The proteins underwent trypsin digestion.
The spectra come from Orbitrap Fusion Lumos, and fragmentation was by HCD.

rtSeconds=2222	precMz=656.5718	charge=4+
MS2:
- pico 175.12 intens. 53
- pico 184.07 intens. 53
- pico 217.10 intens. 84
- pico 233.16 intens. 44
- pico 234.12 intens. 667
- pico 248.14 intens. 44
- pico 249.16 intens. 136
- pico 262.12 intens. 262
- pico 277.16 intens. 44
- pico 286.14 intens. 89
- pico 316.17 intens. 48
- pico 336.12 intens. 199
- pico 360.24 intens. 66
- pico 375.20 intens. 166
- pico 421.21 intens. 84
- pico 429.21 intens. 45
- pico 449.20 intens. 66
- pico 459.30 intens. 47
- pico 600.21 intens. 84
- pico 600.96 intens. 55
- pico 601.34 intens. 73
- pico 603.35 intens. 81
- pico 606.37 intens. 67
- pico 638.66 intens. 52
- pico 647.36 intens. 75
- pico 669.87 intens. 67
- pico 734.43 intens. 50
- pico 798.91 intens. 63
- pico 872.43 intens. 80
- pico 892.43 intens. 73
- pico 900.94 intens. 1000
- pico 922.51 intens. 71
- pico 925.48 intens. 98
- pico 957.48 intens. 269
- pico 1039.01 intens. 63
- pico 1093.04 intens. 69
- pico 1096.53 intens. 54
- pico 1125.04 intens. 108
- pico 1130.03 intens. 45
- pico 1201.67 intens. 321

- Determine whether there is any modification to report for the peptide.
  Yes. Reportable: oxidation on M9.

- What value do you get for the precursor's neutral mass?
  Taking the proton mass 1.00728 off the m/z and then multiplying by 4 gives 2622.258 Da.

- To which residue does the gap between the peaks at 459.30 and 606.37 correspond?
  Peak-to-peak difference 147.07; matches phenylalanine (F), residue mass 147.07.

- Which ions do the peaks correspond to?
  175.12 [y_1], 360.24 [y_3], 459.30 [y_4], 606.37 [y_5], 734.43 [y_6], 1201.67 [y_10], 601.34 [y_10^2], 669.87 [y_11^2], 798.91 [y_13^2], 872.43 [y_14^2], 900.94 [y_15^2], 600.96 [y_15^3], 957.48 [y_16^2], 638.66 [y_16^3], 1039.01 [y_17^2], 1096.53 [y_18^2], 1125.04 [y_19^2], 262.12 [b_2], 375.20 [b_3], 892.43 [y_15-17^2], 925.48 [y_16-64^2], 1093.04 [y_19-64^2], 234.12 [a_2], 249.16 [internal YI-28], 277.16 [internal YI], 286.14 [internal IGD], 336.12 [internal GDY], 449.20 [internal IGDY]

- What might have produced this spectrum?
  NFIGDYIGM[+15.9949]EEHPELQQFVGKR (near certain)

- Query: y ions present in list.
  y1, y3, y4, y5, y6, y10, y11, y13, y14, y15, y16, y17, y18 and y19.